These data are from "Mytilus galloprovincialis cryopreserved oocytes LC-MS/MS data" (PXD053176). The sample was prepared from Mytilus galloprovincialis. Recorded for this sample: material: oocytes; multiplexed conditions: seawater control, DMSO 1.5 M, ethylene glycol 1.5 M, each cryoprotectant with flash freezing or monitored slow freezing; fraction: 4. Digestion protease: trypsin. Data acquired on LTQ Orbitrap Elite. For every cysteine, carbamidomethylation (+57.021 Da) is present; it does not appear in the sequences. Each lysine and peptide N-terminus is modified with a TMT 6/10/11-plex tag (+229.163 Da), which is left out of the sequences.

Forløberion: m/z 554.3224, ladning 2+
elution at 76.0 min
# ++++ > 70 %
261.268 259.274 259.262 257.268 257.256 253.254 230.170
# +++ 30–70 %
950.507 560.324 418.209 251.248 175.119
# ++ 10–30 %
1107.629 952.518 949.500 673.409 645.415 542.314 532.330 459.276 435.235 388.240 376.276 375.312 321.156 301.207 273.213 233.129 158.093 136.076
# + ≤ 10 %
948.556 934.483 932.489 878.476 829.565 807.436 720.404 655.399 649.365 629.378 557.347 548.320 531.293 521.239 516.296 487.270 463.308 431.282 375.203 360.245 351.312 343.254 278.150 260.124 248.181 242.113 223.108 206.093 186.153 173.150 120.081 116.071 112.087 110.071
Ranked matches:
1) ASATLPYR	confident
Elemental formula: C47[13C]4H83N12[15N]O14
Theoretical neutral mass: 1106.6287 Da
Explained intensity: 39%
From protein: Peroxisomal bifunctional enzyme (MGAL_10B016883, A0A8B6C3S0)
Location: 237-244
Stretches of unproven order: P6-Y7
What each peak is: 112.087 -> immonium R-NH3; 136.076 -> immonium Y; 158.093 -> y1-NH3; 175.119 -> y1; 230.170 -> tag ion; 242.113 -> int SAT-H2O; 260.124 -> int SAT; 273.213 -> a1; 301.207 -> b1; 321.156 -> y2-NH3; 360.245 -> a2; 388.240 -> b2; 418.209 -> y3-NH3; 431.282 -> a3; 435.235 -> y3; 459.276 -> b3; 531.293 -> y4-NH3; 532.330 -> a4; 542.314 -> b4-H2O; 548.320 -> y4; 560.324 -> b4; 645.415 -> a5; 649.365 -> y5; 655.399 -> b5-H2O; 673.409 -> b5; 720.404 -> y6; 807.436 -> y7; 1107.629 -> prec